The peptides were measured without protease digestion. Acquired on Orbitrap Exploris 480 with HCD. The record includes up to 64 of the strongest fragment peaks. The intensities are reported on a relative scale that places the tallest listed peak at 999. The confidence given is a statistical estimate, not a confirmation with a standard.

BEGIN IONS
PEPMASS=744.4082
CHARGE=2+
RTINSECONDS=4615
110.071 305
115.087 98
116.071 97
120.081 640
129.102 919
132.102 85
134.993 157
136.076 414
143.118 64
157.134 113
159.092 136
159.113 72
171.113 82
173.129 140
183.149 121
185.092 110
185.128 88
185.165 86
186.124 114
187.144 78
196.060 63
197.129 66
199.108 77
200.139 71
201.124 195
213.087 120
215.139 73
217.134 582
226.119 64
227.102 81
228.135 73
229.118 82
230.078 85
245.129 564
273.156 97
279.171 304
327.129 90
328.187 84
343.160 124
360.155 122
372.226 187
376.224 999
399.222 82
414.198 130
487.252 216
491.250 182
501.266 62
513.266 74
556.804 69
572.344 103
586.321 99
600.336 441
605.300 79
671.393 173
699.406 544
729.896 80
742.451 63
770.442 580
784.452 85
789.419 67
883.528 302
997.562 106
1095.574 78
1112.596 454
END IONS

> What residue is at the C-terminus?
L/I, leucine or isoleucine.

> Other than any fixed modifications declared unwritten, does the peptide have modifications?
Modifications to report: none.

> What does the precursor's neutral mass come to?
Take the m/z, subtract 1.00728, multiply what remains by 2, and you get 1486.802 Da.

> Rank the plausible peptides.
- SGKVDIVAINDPFI (confidence 99%)

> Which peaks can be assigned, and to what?
120.081 immonium F, 132.102 y1, 143.118 VA-CO internal, 157.134 AI-CO internal, 171.113 VA internal, 185.092 DP-CO internal, 185.128 AI internal, 186.124 GK internal, 200.139 IN-CO internal, 201.124 DI-CO internal, 213.087 DP internal, 217.134 PF-CO internal, 228.135 IN internal, 229.118 DI internal, 230.078 ND internal, 245.129 PF internal, 273.156 b3, 279.171 y2, 327.129 NDP internal, 328.187 VDI internal, 343.160 IND internal, 360.155 DPF internal, 372.226 b4, 376.224 y3, 399.222 DIVA internal, 414.198 AIND internal, 487.252 b5, 491.250 y4, 556.804 b11++, 572.344 a6, 600.336 b6, 605.300 y5, 699.406 b7, 742.451 a8, 770.442 b8, 789.419 y7, 883.528 b9, 997.562 b10, 1095.574 b11-NH3, 1112.596 b11